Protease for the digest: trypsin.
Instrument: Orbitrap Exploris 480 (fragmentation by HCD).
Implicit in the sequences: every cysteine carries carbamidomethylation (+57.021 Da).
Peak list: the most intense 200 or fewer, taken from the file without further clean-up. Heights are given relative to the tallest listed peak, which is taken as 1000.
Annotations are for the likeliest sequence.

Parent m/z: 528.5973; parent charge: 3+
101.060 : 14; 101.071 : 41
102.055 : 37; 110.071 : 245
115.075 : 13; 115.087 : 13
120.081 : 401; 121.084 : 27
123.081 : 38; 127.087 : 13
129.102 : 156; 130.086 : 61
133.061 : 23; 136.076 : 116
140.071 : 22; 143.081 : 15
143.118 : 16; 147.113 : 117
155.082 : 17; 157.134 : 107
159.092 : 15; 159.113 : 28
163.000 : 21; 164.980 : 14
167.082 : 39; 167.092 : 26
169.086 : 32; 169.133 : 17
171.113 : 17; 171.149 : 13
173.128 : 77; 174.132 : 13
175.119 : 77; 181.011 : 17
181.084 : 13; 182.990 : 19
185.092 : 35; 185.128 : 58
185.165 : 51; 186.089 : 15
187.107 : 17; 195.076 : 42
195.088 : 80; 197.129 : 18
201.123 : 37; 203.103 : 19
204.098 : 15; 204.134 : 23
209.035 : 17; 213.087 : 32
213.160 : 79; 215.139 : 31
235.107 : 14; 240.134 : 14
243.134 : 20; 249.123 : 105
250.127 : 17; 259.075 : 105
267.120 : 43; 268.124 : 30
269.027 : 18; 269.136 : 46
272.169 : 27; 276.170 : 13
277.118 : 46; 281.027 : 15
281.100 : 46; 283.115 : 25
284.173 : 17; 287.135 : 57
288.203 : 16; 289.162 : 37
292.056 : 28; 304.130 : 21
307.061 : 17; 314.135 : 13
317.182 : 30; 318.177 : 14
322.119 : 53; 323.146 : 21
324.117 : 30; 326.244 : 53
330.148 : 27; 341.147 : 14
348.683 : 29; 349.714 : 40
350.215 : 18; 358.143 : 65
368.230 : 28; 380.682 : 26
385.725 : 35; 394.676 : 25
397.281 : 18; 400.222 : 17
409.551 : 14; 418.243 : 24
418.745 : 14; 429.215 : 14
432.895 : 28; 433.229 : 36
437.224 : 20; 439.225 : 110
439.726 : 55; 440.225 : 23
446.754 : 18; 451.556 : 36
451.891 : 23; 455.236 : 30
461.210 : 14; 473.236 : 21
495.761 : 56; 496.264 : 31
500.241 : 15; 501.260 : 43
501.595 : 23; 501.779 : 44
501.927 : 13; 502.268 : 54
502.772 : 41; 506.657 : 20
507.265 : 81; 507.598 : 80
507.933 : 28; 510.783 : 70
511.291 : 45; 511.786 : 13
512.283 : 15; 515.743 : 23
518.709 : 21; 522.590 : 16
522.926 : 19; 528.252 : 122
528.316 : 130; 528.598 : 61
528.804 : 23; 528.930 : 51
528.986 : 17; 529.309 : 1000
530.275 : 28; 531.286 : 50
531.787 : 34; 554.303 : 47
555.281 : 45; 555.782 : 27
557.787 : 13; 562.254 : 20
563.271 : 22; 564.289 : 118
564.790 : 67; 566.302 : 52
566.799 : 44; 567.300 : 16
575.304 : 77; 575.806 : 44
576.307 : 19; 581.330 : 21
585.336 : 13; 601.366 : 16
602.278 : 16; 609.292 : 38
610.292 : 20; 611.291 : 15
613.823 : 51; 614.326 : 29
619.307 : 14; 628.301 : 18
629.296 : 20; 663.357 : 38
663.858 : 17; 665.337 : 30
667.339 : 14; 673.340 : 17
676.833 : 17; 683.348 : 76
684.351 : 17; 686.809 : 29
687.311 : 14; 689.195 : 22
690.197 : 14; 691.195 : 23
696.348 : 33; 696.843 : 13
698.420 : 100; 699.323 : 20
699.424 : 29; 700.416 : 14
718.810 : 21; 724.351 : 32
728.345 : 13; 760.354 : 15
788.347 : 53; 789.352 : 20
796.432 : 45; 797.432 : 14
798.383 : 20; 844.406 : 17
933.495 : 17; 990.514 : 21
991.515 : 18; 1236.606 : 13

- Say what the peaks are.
  147.11: y1; 284.17: y2; 455.24: y4; 554.30: y5; 683.35: y6; 796.43: y7; 933.50: y8; 990.51: y9; 495.76: y9^2+; 564.29: y10^2+; 613.82: y11^2+; 409.55: y11^3+; 663.36: y12^2+; 259.08: b2; 358.14: b3; 788.35: b7; 394.68: b7^2+; 515.74: b9^2+; 129.10: y1-H2O; 130.09: y1-NH3; 437.22: y4-H2O; 665.34: y6-H2O; 555.28: y10-H2O^2+; 195.08: b2-CH4SO; 530.28: b5-CH4SO; 724.35: b7-CH4SO; 1236.61: b12-CH4SO; 330.15: a3; 760.35: a7; 507.27: precursor-CH4SO^3+; 522.59: precursor-H2O^3+; 522.93: precursor-NH3^3+; 528.60: precursor^3+; 101.07: imm(Q); 102.06: imm(E); 110.07: imm(H); 496.26: y9^2+ 13C; 507.60: precursor-CH4SO^3+ 13C; 507.93: precursor-CH4SO^3+ 13C2; 528.93: precursor^3+ 13C; 555.78: y10-H2O^2+ 13C; 564.79: y10^2+ 13C; 614.33: y11^2+ 13C; 663.86: y12^2+ 13C; 684.35: y6 13C; 789.35: b7 13C; 797.43: y7 13C; 991.52: y9 13C

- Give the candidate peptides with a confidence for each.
  [Gln->pyro-Glu]-QM[Oxidation]VVHGHIEVNGHK
Probability correct: 99%